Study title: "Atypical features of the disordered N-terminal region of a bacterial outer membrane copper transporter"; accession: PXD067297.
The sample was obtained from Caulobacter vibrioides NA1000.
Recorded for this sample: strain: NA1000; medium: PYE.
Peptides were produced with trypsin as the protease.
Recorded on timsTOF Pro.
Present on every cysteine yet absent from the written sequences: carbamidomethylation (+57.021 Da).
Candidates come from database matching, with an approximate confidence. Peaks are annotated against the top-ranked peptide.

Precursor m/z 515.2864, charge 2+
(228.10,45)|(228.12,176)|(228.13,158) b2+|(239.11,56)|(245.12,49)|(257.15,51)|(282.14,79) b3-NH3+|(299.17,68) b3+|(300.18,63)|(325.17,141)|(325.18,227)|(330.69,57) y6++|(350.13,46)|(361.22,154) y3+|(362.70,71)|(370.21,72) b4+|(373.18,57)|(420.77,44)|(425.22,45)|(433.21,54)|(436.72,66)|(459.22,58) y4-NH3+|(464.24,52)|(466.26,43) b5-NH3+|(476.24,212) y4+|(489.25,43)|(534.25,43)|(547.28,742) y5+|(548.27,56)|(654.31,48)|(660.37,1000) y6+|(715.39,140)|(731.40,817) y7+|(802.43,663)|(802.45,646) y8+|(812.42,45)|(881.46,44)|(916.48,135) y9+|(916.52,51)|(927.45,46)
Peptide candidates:
* LNAALADVSR (99%)
Monoisotopic mass: 1028.5615 Da | Intensity explained: 64% | Bonds covered: 7 of 9 | Organism: Caulobacter vibrioides